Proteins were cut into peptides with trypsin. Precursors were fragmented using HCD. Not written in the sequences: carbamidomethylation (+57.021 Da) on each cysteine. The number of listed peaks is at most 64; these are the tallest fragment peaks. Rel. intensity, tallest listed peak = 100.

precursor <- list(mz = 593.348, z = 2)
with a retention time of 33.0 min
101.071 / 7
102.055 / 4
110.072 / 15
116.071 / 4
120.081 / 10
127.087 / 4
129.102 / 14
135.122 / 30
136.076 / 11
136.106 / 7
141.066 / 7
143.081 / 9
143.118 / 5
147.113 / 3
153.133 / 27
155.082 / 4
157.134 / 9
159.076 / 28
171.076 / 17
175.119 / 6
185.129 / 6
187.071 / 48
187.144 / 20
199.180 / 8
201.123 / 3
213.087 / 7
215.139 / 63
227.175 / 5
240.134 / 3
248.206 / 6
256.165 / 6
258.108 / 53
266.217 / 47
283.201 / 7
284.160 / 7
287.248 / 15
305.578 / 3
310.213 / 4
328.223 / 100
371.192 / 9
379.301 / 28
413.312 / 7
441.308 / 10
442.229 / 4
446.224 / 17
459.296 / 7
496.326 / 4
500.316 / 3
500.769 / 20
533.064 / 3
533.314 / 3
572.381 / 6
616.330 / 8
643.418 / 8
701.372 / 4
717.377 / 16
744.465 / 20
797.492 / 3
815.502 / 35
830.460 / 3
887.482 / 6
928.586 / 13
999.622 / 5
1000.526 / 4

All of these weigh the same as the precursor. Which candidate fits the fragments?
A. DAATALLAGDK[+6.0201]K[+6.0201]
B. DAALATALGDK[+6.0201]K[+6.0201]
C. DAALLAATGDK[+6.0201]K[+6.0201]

Candidate B, DAALATALGDK[+6.0201]K[+6.0201].

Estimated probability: 99%
Explained peaks:
ion	m/z
y1-H2O	135.122
y1-NH3	136.106
y1	153.133
a2	159.076
b2	187.071
internal-AAL	256.165
b3	258.108
y2	287.248
b4	371.192
b5	442.229
y4	459.296
y10^2+	500.316
y5	572.381
y6	643.418
y7	744.465
y8-H2O	797.492
y8	815.502
y9	928.586
y10	999.622